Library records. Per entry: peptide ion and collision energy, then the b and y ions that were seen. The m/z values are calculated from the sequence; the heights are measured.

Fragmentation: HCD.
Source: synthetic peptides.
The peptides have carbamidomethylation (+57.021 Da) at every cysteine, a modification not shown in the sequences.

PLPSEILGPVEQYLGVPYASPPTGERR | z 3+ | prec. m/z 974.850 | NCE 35
(166.114 0.7) <y2++>
(175.119 14.7) <y1>
(211.144 30.8) <b2>
(308.197 2.0) <b3>
(331.220 12.5) <y2>
(395.229 2.2) <b4>
(406.722 6.3) <y7++>
(450.238 3.7) <y8++>
(460.263 1.2) <y3>
(485.757 1.9) <y9++>
(517.284 1.4) <y4>
(524.271 9.0) <b5>
(615.815 19.0) <y11++>
(637.356 6.9) <b6>
(665.349 2.2) <y12++>
(693.860 4.0) <y13++>
(715.385 2.3) <y6>
(812.437 6.7) <y7>
(831.934 3.3) <y15++>
(895.963 11.5) <y16++>
(899.469 3.3) <y8>
(960.484 6.5) <y17++>
(970.506 1.8) <y9>
(1010.018 2.0) <y18++>
(1058.545 41.7) <y19++>
(1087.055 100.0) <y20++>
(1143.598 61.2) <y21++>
(1200.140 19.5) <y22++>
(1230.623 8.1) <y11>
(1264.661 10.9) <y23++>
(1308.177 19.4) <y24++>
(1356.703 57.3) <y25++>
(1386.712 2.3) <y13>
(1413.245 2.2) <y26++>

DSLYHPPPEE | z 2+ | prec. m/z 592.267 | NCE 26
(148.060 65.5) <y1>
(203.066 24.8) <b2>
(277.103 3.2) <y2>
(316.150 12.5) <b3>
(357.166 2.5) <b6++>
(374.156 29.6) <y3>
(405.693 17.5) <b7++>
(454.219 8.8) <b8++>
(471.209 16.1) <y4>
(479.214 3.8) <b4>
(491.237 9.1) <y8++>
(518.740 5.2) <b9++>
(534.753 2.4) <y9++>
(568.261 100.0) <y5>
(616.273 37.3) <b5>
(705.320 15.2) <y6>
(713.325 11.9) <b6>
(810.378 20.4) <b7>
(868.384 34.3) <y7>
(907.431 2.8) <b8>
(981.468 17.9) <y8>
(1036.473 34.8) <b9>
(1068.500 0.5) <y9>

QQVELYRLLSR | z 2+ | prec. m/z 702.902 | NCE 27
(175.119 100.0) <y1>
(257.124 37.4) <b2>
(262.151 25.5) <y2>
(356.193 14.0) <b3>
(375.235 11.5) <y3>
(460.787 64.8) <y7++>
(485.235 7.2) <b4>
(525.309 7.5) <y8++>
(574.843 15.0) <y9++>
(598.320 4.5) <b5>
(615.846 5.9) <b10++>
(638.872 13.4) <y10++>
(807.484 5.1) <y6>
(917.484 13.5) <b7>
(920.568 12.3) <y7>
(1049.610 8.4) <y8>
(1143.652 7.1) <b9>
(1148.679 7.9) <y9>
(1230.684 39.9) <b10>

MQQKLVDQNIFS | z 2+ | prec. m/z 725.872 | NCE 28
(106.050 0.9) <y1>
(253.118 63.2) <y2>
(260.106 30.3) <b2>
(366.202 2.3) <y3>
(388.165 13.0) <b3>
(422.223 1.4) <b7++>
(480.245 2.1) <y4>
(486.253 15.4) <b8++>
(516.260 6.2) <b4>
(543.274 100.0) <b9++>
(599.816 39.4) <b10++>
(608.304 2.4) <y5>
(629.344 14.1) <b5>
(673.350 2.0) <b11++>
(723.331 0.8) <y6>
(728.412 30.2) <b6>
(843.439 11.3) <b7>
(971.498 12.7) <b8>
(1063.578 3.1) <y9>
(1085.541 34.5) <b9>
(1191.637 4.3) <y10>
(1198.625 22.6) <b10>

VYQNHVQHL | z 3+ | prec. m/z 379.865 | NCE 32
(132.102 12.6) <y1>
(269.161 100.0) <y2>
(317.177 20.5) <y5++>
(374.198 11.4) <y6++>
(397.219 23.4) <y3>
(496.288 24.0) <y4>
(519.759 11.8) <y8++>
(633.347 22.4) <y5>
(642.299 26.3) <b5>
(747.390 36.0) <y6>
(875.448 6.1) <y7>

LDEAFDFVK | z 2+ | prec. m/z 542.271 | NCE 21
(147.113 11.6) <y1>
(229.118 86.9) <b2>
(246.181 4.7) <y2>
(328.176 1.6) <y5++>
(358.161 22.4) <b3>
(393.250 6.6) <y3>
(428.216 9.2) <y7++>
(429.198 15.1) <b4>
(485.729 2.7) <y8++>
(508.277 13.2) <y4>
(576.266 2.5) <b5>
(655.345 43.4) <y5>
(691.293 3.4) <b6>
(726.382 42.4) <y6>
(855.425 100.0) <y7>
(937.430 3.8) <b8>
(970.452 58.0) <y8>

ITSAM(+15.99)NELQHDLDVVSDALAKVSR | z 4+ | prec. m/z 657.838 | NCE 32
(175.119 8.0) <y1>
(215.139 64.5) <b2>
(245.161 5.5) <y4++>
(262.151 10.9) <y2>
(337.221 10.8) <y6++>
(361.219 22.1) <y3>
(372.740 31.2) <y7++>
(430.253 6.8) <y8++>
(473.769 31.3) <y9++>
(489.314 32.6) <y4>
(523.304 27.9) <y10++>
(542.293 17.3) <y15+++>
(560.352 60.0) <y5>
(572.838 15.6) <y11++>
(622.674 7.7) <y17+++>
(630.351 24.6) <y12++>
(673.436 30.2) <y6>
(703.703 15.2) <y19+++>
(742.838 5.9) <b13++>
(744.473 25.0) <y7>
(752.714 30.2) <y20+++>
(776.393 21.6) <y21+++>
(805.404 70.5) <y22+++>
(812.936 37.9) <y15++>
(818.744 7.7) <b23+++>
(859.500 31.2) <y8>
(876.966 5.6) <y16++>
(933.508 9.9) <y17++>
(946.532 100.0) <y9>
(998.029 7.1) <y18++>
(1045.600 30.9) <y10>
(1055.050 7.4) <y19++>
(1144.668 7.2) <y11>

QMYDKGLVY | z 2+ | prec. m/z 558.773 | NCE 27
(182.081 100.0) <y1>
(260.106 9.9) <b2>
(281.150 29.6) <y2>
(418.702 1.7) <b7++>
(423.170 1.9) <b3>
(429.224 1.9) <y7++>
(468.236 5.2) <b8++>
(579.350 6.2) <y5>
(694.377 13.2) <y6>
(723.313 2.2) <b6>
(836.397 13.2) <b7>
(857.440 37.9) <y7>
(935.466 8.8) <b8>
(988.481 5.1) <y8>

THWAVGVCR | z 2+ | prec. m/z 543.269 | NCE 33
(175.119 16.2) <y1>
(239.114 66.6) <b2>
(335.150 5.7) <y2>
(425.193 15.5) <b3>
(491.239 9.7) <y4>
(492.745 11.8) <y8++>
(496.230 2.7) <b4>
(590.308 14.1) <y5>
(661.345 43.8) <y6>
(751.389 2.8) <b7>
(847.424 100.0) <y7>

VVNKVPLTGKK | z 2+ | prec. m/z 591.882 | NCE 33
(147.113 44.2) <y1>
(199.144 89.5) <b2>
(275.208 28.8) <y2>
(313.187 30.2) <b3>
(332.229 49.3) <y3>
(433.277 100.0) <y4>
(435.792 4.4) <y8++>
(441.282 41.9) <b4>
(492.814 14.8) <y9++>
(540.350 50.9) <b5>
(542.348 7.2) <y10++>
(546.361 17.6) <y5>

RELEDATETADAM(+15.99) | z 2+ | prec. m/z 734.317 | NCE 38
(166.053 100.0) <y1>
(237.090 43.3) <y2>
(286.151 4.7) <b2>
(352.117 8.1) <y3>
(399.235 1.9) <b3>
(408.198 3.3) <b7++>
(423.154 2.4) <y4>
(523.243 2.1) <b9++>
(524.202 1.5) <y5>
(528.278 11.3) <b4>
(643.305 54.2) <b5>
(714.342 20.1) <b6>
(815.389 17.2) <b7>
(944.432 32.3) <b8>
(1045.480 10.1) <b9>
(1116.517 7.1) <b10>
(1231.544 49.3) <b11>
(1302.581 4.1) <b12>